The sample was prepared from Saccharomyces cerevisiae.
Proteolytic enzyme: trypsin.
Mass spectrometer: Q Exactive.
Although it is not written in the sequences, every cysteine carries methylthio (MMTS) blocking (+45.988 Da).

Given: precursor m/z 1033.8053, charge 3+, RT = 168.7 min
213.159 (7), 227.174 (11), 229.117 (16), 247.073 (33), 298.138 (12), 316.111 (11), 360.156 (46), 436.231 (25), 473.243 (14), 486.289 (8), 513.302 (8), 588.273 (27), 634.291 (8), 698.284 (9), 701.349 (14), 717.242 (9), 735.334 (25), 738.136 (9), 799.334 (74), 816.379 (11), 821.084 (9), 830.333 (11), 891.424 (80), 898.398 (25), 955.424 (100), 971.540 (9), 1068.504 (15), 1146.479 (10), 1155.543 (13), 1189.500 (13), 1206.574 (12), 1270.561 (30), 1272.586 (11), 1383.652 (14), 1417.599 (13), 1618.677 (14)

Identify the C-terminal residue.
R = arginine.

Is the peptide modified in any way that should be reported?
Yes, this peptide has oxidation on M23.

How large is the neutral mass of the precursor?
3098.394 Da, which is the difference m/z − 1.00728 multiplied by 3.

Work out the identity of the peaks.
436.231 [y3]; 698.284 [y5]; 799.334 [y6]; 898.398 [y7]; 955.424 [y8]; 1068.504 [y9]; 1155.543 [y10]; 1270.561 [y11]; 1383.652 [y12]; 247.073 [b2]; 360.156 [b3]; 473.243 [b4]; 588.273 [b5]; 701.349 [b6]; 816.379 [b7]; 1189.500 [b10]; 1417.599 [b12]; 634.291 [y5-CH4SO]; 735.334 [y6-CH4SO]; 891.424 [y8-CH4SO]; 1206.574 [y11-CH4SO]; 213.159 [int(VL)]; 227.174 [int(LI)]; 229.117 [int(DL)]; 316.111 [int(DAE)]

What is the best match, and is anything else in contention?
* MDLIDLDEDEIDAEVLDSLGVTM[Oxidation]DNFR, very high

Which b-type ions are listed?
b2, b3, b4, b5, b6, b7, b10 and b12.

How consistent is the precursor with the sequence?
The deviation from the calculated m/z of 1033.8055 is -0.2 ppm.